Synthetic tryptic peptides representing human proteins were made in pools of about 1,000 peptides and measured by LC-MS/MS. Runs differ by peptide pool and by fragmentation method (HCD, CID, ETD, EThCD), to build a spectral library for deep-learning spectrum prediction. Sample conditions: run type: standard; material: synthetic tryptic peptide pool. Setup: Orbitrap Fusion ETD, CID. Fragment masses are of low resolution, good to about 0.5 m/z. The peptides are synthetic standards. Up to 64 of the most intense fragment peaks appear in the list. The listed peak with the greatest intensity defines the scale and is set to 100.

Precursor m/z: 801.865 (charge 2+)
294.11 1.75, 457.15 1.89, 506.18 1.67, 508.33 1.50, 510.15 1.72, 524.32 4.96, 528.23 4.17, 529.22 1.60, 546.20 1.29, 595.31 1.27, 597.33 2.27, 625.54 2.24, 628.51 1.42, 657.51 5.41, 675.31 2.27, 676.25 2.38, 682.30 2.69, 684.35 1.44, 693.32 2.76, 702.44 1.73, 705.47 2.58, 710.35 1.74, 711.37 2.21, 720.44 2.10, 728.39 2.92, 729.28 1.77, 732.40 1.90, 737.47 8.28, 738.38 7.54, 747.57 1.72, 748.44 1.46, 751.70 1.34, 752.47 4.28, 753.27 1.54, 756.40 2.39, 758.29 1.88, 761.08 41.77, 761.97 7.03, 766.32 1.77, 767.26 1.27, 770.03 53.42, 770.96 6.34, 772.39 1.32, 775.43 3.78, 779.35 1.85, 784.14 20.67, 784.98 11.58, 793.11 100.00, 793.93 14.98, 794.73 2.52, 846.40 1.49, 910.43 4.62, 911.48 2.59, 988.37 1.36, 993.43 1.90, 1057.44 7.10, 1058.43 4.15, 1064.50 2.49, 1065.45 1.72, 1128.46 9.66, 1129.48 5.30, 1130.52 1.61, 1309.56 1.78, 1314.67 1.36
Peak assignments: 294.11 = y(2) +M(ox)K; 595.31 = y(5) +STL; 682.30 = y(6) +S; 910.43 = y(8) +NN; 1057.44 = y(9) +F; 1128.46 = y(10) +A; 657.51 = y(12)(2+) +GK; 737.47 = y(13)(2+) +C(cam); 693.32 = b(6); 1309.56 = b(12); 728.39 = y(13)-18(2+); 528.23 = b(5)-18; 675.31 = b(6)-18; 676.25 = b(6)-17; 793.11 = parent-18(2+); 911.48 = y(8) 13C; 1058.43 = y(9) 13C; 1129.48 = y(10) 13C
Matches:
1) EC(cam)GKAFNNSSTLM(ox)K (99%)
Formula: C65H107N19O24S2
Theoretical neutral mass: 1601.7178 Da
Explained intensity: 41%
Cleavages seen: 8 of 13
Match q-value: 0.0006
Observed mass: 1601.715 Da